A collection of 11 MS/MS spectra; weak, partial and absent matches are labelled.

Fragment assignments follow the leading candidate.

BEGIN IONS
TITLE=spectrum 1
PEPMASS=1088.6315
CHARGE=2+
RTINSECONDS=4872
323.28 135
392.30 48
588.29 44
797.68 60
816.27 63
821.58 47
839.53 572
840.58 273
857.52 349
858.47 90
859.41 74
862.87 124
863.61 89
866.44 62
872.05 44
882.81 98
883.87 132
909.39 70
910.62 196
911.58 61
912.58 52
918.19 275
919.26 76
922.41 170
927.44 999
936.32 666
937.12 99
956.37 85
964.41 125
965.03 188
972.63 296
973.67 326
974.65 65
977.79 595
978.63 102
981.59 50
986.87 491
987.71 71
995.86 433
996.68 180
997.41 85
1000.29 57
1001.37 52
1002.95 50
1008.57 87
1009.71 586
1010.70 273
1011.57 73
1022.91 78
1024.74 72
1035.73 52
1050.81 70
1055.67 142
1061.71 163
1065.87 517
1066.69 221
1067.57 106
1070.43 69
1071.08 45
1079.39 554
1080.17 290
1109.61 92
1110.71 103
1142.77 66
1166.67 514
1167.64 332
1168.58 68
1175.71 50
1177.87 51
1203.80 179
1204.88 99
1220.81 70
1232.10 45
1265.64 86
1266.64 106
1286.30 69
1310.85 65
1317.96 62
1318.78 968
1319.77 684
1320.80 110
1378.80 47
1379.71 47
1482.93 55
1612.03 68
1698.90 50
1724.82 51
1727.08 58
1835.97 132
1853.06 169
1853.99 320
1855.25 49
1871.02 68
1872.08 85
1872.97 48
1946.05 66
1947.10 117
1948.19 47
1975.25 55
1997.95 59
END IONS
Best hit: no confident match

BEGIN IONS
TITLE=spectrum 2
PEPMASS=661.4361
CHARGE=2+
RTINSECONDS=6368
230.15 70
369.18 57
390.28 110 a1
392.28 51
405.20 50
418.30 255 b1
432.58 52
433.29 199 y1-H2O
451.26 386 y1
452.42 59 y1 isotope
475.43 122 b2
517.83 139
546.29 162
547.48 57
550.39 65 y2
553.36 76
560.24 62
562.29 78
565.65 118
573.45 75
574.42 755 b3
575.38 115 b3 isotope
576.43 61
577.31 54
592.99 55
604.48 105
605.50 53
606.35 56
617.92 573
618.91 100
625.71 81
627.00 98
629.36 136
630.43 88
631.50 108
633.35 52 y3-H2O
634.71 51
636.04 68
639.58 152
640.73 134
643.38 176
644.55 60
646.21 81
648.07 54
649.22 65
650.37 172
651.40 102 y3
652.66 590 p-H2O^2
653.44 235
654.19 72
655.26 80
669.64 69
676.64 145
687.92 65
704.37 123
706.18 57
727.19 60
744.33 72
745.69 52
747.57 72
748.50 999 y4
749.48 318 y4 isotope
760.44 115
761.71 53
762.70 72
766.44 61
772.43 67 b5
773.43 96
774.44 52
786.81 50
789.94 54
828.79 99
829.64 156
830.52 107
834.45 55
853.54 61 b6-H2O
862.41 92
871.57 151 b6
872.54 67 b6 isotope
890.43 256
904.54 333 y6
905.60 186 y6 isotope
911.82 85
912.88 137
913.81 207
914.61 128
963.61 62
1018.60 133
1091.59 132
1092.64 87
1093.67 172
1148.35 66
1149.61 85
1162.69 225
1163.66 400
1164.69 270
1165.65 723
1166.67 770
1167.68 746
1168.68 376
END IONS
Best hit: [TMTpro]-LGVPTVK[TMTpro]
ID confidence: 80%
Other candidates: something unlisted (20%)

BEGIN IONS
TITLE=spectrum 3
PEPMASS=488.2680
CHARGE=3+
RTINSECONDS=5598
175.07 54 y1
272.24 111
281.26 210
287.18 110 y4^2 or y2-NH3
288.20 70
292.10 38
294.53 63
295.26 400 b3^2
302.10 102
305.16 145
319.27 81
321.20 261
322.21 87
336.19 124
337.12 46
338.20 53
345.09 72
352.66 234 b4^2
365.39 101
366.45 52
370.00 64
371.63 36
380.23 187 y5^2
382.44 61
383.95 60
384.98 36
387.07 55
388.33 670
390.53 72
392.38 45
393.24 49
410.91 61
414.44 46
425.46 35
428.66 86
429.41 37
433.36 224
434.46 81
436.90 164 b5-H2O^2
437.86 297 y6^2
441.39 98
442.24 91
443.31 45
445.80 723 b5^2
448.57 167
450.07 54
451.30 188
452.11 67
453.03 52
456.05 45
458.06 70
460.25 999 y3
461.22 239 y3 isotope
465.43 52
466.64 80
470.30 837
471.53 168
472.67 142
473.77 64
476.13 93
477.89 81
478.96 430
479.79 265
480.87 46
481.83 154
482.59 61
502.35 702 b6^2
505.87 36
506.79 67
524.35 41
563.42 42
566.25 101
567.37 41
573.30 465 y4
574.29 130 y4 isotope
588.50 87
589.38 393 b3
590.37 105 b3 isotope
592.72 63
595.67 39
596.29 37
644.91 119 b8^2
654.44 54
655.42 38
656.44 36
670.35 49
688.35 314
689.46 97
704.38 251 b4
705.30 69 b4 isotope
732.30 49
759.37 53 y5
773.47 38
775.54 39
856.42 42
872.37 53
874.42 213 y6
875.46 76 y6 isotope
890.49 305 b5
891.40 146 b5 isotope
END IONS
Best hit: [TMTpro]-VQGDWIRER
ID confidence: 45%
Other candidates: something unlisted (55%)

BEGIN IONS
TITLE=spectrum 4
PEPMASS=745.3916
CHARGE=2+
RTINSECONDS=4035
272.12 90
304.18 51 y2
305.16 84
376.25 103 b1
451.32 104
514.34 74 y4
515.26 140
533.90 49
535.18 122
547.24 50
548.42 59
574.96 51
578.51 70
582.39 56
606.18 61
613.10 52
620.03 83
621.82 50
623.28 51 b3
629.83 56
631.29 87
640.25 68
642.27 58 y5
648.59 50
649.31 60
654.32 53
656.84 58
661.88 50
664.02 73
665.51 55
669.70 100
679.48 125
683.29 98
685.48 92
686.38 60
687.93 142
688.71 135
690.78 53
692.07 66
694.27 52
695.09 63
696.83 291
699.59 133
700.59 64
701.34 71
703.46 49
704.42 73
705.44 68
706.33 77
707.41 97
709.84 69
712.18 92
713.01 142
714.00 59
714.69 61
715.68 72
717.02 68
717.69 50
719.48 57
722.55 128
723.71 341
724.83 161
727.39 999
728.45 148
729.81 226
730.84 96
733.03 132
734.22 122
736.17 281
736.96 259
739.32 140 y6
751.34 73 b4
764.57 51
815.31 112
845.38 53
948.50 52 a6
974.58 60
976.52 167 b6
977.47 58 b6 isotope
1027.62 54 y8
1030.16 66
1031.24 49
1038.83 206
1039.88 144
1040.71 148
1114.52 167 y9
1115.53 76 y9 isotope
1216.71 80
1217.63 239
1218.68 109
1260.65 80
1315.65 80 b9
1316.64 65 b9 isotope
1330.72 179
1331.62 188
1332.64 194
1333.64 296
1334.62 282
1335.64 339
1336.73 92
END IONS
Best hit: [TMTpro]-ASC[Carbamidomethyl]QPQPLER
ID confidence: 90%

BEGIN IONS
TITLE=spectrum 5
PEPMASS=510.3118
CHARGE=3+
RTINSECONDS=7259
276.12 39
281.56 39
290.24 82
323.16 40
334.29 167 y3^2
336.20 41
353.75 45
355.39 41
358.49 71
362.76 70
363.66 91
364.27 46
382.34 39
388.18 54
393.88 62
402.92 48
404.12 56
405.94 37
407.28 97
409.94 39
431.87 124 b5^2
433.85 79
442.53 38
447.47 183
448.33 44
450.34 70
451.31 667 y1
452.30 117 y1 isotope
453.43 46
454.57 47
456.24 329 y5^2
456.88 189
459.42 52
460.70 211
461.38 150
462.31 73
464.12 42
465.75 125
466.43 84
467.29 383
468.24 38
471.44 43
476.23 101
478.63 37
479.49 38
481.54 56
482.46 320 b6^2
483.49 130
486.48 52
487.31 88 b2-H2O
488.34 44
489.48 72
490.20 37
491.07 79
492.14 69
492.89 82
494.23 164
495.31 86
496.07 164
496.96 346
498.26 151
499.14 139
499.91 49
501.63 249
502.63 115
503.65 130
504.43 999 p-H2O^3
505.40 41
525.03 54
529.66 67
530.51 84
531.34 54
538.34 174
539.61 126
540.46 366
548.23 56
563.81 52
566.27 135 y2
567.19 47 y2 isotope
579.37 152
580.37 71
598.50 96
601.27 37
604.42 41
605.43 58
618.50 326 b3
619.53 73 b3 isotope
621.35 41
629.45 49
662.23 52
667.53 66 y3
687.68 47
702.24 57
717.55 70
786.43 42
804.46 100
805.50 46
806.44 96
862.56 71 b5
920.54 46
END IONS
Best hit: [TMTpro]-TVLPFTDK[TMTpro]
ID confidence: 95%

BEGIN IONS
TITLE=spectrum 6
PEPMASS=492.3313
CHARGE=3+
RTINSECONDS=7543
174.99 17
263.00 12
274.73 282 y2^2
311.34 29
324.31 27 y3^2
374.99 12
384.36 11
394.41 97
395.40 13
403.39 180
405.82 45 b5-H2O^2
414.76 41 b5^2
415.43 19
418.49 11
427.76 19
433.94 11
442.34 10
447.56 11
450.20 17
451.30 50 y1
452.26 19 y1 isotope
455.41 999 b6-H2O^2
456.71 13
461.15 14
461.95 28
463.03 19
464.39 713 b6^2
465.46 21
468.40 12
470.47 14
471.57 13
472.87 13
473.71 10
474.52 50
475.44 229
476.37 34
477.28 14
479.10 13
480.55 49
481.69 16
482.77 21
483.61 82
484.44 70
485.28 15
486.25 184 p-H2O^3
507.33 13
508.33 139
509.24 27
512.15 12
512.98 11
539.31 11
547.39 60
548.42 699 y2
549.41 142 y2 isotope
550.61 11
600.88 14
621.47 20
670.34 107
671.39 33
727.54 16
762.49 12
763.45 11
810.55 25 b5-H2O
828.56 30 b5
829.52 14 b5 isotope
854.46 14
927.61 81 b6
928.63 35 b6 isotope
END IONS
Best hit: [TMTpro]-VLPITVPK[TMTpro]
ID confidence: 55%
Other candidates: something unlisted (45%)

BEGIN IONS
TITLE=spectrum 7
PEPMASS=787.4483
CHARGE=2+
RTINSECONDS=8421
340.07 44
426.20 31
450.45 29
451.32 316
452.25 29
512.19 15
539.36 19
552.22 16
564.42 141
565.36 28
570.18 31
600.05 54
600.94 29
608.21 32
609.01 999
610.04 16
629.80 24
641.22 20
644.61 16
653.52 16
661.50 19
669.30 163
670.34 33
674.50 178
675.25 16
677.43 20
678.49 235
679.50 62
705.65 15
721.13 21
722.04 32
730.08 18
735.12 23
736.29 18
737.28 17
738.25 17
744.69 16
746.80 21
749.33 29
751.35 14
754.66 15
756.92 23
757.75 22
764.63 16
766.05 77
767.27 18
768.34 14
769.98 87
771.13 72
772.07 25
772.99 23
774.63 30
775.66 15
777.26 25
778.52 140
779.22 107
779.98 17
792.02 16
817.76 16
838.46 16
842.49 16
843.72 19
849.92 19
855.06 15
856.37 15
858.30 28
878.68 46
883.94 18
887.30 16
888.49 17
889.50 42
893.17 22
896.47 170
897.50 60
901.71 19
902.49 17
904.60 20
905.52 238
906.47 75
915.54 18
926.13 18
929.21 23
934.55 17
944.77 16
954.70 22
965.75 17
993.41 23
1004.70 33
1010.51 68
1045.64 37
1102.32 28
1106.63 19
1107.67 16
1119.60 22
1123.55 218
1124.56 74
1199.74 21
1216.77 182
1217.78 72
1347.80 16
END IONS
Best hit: no peptide assigned

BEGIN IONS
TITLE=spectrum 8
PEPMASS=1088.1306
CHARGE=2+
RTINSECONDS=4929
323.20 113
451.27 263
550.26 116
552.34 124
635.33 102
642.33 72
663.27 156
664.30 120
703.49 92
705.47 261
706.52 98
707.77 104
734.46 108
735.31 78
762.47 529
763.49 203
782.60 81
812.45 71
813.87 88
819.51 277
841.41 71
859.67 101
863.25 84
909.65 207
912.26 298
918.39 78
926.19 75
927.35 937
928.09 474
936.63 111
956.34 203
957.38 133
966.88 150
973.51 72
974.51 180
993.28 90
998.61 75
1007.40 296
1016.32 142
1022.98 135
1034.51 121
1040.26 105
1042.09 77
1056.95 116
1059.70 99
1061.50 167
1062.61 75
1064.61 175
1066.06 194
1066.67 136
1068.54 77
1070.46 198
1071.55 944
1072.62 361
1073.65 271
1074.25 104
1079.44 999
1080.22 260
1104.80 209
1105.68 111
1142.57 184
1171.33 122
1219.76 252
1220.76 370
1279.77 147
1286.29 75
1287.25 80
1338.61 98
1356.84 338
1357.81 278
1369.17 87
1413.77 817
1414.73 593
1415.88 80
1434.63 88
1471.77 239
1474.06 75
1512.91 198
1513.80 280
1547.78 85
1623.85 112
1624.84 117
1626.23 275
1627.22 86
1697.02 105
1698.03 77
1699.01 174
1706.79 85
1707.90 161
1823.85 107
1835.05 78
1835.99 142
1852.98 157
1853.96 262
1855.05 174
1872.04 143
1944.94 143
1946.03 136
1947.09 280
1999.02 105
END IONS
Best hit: unassigned

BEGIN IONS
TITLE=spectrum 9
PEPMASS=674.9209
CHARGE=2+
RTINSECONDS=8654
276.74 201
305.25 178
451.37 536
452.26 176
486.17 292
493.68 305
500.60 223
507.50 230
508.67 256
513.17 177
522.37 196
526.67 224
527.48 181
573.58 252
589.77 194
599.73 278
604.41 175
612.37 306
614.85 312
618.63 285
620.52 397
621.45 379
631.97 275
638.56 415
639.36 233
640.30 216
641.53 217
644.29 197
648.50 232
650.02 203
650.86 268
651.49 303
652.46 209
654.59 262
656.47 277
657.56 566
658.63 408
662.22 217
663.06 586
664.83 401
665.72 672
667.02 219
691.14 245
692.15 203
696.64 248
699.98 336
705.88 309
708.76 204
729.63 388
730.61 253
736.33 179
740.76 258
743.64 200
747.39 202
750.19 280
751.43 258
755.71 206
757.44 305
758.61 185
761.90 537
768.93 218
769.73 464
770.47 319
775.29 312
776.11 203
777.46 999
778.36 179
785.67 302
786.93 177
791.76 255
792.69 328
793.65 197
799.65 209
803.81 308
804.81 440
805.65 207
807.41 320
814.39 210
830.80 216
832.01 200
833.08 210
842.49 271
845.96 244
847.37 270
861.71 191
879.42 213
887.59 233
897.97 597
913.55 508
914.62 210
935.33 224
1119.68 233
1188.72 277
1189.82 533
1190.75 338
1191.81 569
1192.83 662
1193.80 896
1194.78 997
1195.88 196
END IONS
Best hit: no reliable match

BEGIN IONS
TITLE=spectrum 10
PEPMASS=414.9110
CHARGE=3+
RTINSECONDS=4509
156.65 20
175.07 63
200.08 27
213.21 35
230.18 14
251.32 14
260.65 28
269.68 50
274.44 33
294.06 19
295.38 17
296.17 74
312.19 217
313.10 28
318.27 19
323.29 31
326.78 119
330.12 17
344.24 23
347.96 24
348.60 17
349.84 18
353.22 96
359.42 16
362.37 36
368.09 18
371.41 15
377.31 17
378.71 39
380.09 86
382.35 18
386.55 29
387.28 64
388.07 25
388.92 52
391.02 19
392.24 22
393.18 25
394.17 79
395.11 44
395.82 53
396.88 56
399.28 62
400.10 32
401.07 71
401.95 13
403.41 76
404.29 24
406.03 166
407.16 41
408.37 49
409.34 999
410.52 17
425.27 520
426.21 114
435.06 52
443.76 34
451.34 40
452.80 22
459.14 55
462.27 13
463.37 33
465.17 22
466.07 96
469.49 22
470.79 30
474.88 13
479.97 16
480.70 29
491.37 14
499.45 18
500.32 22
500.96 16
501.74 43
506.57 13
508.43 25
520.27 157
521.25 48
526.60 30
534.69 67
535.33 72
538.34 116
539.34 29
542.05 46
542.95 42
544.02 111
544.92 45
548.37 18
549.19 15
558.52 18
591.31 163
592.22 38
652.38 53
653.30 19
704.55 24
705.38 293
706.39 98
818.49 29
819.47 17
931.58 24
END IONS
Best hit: no reliable match

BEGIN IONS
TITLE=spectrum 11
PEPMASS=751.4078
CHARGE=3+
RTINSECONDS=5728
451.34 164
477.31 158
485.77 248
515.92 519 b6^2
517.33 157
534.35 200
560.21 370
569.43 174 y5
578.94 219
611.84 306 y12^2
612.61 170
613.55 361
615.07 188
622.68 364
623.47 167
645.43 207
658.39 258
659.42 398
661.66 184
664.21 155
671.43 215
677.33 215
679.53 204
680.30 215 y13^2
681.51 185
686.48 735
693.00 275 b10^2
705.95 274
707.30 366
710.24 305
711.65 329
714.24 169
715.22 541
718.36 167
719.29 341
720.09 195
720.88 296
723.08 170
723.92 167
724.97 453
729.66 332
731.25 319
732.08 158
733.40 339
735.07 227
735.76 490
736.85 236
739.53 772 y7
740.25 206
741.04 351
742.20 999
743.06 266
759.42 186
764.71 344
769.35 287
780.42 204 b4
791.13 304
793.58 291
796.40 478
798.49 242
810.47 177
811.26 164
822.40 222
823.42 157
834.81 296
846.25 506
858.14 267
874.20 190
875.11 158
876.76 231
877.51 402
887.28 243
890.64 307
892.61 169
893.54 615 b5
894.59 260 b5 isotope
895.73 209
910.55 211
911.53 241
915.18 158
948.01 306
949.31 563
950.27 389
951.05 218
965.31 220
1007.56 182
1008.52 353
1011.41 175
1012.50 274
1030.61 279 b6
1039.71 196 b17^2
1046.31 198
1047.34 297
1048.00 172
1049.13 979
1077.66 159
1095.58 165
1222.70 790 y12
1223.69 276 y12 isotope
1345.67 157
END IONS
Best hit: [TMTpro]-STTWLHPVTGEAVVTGHR
ID confidence: 75%
Other candidates: something unlisted (25%)

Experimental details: The sample material stems from Homo sapiens. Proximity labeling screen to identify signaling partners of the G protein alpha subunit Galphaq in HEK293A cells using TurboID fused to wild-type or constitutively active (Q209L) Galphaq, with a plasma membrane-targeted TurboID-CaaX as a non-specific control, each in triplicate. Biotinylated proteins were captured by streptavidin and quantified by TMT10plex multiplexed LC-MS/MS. Biotin labeling (500 µM, 1 h), streptavidin pulldown, on-bead trypsin digestion, TMT10plex labeling, high-pH reversed-phase fractionation into 8 fractions; nano-LC C18 on Orbitrap Fusion with multinotch SPS-MS3; Proteome Discoverer 2.4. Conditions of this sample: strain: HEK293A; material: cells; extract: streptavidin pulldown of biotinylated proteins; multiplexed conditions: Galphaq(Q209L)-TurboID, Galphaq(wild type)-TurboID, TurboID-CaaX control. The digesting enzyme was trypsin. Data were collected with CID fragmentation on Orbitrap Fusion. Fragment m/z values are accurate only to about 0.5.